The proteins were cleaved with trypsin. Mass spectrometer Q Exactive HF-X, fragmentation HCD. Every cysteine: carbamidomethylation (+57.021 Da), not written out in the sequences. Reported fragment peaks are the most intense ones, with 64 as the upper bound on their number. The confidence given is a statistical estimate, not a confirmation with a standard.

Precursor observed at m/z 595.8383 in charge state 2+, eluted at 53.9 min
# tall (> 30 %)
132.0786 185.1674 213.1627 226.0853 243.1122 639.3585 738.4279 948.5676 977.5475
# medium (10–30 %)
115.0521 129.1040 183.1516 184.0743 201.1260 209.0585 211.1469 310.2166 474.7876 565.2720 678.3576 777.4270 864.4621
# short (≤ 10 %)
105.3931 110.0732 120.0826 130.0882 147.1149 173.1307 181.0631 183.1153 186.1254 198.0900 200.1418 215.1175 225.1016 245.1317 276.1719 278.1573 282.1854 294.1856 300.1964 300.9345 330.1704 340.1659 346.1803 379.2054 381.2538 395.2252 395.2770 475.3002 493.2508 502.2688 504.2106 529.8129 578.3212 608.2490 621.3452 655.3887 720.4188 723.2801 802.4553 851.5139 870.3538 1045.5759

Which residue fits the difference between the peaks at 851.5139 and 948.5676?
They sit 97.0537 apart, and that matches proline (P) (residue mass 97.0528).

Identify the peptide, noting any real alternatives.
NQPIVPFTFK 99%

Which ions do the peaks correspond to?
120.08 imm. F
129.10 y_1-H2O
130.09 y_1-NH3
147.11 y_1
183.15 int. PI-CO
211.15 int. PI
215.12 a_2
225.10 b_2-H2O
226.09 b_2-NH3
243.11 b_2
245.13 int. PF
276.17 y_2-H2O
294.19 y_2
310.22 int. PIV
340.17 b_3
346.18 int. PFT
474.79 y_8 2+
493.25 int. PFTF
529.81 y_9-H2O 2+
621.35 y_5-H2O
639.36 y_5
655.39 int. PIVPFT
720.42 y_6-H2O
738.43 y_6
851.51 y_7
948.57 y_8
Probable second peptide in the scan: LVISVIGETMK [z=2] - b_2 213.16, y_2 278.16, y_3 379.21, y_5 565.27, y_6 678.36, y_7 777.43, y_8 864.46, y_9 977.55